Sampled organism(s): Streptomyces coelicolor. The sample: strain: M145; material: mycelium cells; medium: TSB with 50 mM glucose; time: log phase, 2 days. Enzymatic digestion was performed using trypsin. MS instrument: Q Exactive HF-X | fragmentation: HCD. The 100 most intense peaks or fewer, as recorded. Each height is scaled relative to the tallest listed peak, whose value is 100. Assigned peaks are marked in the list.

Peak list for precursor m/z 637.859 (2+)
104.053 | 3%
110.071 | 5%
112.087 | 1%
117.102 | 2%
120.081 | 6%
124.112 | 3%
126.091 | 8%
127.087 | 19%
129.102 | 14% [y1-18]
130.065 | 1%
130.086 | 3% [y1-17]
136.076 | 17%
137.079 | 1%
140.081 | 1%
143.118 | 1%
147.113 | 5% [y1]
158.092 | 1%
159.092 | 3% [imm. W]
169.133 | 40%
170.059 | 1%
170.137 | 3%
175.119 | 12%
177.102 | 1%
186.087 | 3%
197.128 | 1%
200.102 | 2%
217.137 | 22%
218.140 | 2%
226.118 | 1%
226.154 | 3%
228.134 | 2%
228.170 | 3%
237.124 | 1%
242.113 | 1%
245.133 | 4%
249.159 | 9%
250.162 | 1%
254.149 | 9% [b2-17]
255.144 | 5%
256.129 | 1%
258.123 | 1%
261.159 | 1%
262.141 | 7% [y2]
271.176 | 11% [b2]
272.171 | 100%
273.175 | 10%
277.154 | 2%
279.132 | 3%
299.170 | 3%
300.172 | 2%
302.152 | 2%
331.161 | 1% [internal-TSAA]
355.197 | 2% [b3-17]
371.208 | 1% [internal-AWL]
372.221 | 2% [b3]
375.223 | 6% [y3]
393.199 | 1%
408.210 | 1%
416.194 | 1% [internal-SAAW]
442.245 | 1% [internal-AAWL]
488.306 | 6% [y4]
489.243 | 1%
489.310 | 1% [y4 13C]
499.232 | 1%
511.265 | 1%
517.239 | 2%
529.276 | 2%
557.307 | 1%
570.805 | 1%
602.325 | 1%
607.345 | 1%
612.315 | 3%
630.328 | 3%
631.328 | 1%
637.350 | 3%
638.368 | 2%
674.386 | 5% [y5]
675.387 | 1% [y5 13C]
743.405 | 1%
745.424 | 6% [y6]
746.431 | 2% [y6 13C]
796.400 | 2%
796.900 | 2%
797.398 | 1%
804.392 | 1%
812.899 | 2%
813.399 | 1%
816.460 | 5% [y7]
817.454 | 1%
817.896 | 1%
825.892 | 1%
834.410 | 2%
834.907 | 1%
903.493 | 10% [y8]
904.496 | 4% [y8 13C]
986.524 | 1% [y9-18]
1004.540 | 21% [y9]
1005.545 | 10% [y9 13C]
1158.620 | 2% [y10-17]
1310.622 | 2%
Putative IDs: {"VK(+43.01)TSAAWLIDK": "90%"}
Elemental formula: C58H95N15O17 | Species: Streptomyces coelicolor | Measured neutral mass: 1273.703 Da